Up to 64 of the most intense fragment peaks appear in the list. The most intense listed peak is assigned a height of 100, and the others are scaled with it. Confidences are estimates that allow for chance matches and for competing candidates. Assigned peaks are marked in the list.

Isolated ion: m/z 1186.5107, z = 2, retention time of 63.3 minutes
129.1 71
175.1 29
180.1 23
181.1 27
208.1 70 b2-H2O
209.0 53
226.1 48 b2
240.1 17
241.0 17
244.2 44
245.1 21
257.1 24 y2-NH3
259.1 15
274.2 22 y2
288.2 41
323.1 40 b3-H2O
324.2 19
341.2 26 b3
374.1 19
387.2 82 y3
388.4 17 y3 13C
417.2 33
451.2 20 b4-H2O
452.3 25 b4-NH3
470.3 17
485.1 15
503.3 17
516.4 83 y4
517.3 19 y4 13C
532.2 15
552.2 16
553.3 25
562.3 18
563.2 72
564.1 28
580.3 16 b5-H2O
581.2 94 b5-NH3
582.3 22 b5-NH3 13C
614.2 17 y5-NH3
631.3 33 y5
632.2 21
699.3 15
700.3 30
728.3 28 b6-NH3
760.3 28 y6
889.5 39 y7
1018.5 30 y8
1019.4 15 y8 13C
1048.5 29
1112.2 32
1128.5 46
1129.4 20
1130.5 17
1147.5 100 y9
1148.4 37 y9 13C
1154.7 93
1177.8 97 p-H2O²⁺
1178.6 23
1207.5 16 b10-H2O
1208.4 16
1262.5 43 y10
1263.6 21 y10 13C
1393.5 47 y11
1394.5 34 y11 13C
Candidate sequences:
1) QPDKEFSFMDEEEEDEIRV: very high
PTMs: none
Formula: C101H150N24O40S
Error: -3.9 ppm
Backbone bonds with an ion: 12 of 18
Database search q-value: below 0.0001
Species: Homo sapiens
Precursor neutral mass: 2371.007 Da

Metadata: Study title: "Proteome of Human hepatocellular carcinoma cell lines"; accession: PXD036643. Sample organism: Homo sapiens. The sample: run type: fraction series; strain: HCCLM3; material: cultured cells; health: hepatocellular carcinoma; medium: DMEM with 10% fetal bovine serum; extract: whole-cell lysate tryptic peptides, high-pH reversed-phase fractionated; fraction: 1. Peptides were produced with trypsin as the protease. The instrument in this experiment was Q Exactive HF; ions were fragmented by HCD. MS2 resolution: low (0.5 m/z tolerance).